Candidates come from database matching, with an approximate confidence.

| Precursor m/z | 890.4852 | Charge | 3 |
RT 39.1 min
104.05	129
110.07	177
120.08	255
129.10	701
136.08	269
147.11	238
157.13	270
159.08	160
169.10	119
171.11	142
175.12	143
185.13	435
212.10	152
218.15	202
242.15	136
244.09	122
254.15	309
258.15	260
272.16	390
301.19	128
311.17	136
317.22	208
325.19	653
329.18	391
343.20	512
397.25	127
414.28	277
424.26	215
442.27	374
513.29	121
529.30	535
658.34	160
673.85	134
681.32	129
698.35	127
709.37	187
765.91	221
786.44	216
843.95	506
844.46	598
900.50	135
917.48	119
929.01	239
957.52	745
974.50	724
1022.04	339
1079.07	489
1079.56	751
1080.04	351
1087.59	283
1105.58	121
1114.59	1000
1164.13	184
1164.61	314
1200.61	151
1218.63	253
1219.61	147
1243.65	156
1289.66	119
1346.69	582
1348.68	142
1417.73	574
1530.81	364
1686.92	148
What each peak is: 147.11 y1 +K | 218.15 y2 +A | 317.22 y3 +V | 529.30 y5 +PD | 658.34 y6 +E | 786.44 y7 +K | 917.48 y8 +M | 974.50 y9 +G | 1087.59 y10 +I | 1218.63 y11 +M | 1289.66 y12 +A | 1346.69 y13 +G | 673.85 y13^2+ | 1417.73 y14 +A | 709.37 y14^2+ | 1530.81 y15 +I | 765.91 y15^2+ | 1686.92 y17 +GV | 843.95 y17^2+ | 900.50 y18^2+ +I | 929.01 y19^2+ +G | 957.52 y20^2+ +G | 1022.04 y21^2+ +E | 1079.07 y22^2+ +N | 1114.59 y23^2+ +A | 1164.13 y24^2+ +V | 185.13 b2 +LA | 272.16 b3 +S | 343.20 b4 +A | 442.27 b5 +V | 129.10 y1-H2O | 1200.61 y11-H2O | 1105.58 y23-H2O^2+ | 254.15 b3-H2O | 325.19 b4-H2O | 424.26 b5-H2O | 157.13 a2 | 159.08 int(AS) | 171.11 int(AV) | 242.15 int(AVA) | 244.09 int(NE) | 258.15 int(KE) | 329.18 int(ASAV) | 104.05 M immonium | 844.46 y17^2+ iso1
Proposed peptides:
1) LASAVANEGGIGVIAGAMIGMKEPDVAK: 90%
Formula: C115H197N31O37S2
Monoisotopic mass: 2668.3928 Da
Precursor error: +15.3 ppm
Cleavages seen: 24 of 27
Taxon: Nitratidesulfovibrio vulgaris
Neutral mass: 2668.434 Da
Residues the ladder does not order: L1-A2, G12-V13, P24-D25

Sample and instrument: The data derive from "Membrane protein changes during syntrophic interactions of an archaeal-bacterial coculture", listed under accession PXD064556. Species listed for the study: Nitratidesulfovibrio vulgaris str. Hildenborough and Methanococcus maripaludis S2. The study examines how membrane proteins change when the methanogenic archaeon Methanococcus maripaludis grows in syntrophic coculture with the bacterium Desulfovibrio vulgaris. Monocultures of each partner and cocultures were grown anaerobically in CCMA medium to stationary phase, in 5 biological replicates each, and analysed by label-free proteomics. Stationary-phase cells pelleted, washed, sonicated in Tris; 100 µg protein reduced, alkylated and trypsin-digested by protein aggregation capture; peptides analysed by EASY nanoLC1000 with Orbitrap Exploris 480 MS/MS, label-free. Sample conditions: material: whole cells; medium: CCMA medium, anaerobic, 37 °C; time: stationary phase. The peptides come from proteins digested with trypsin. Fragmentation was carried out by HCD, with Orbitrap Exploris 480 as the instrument.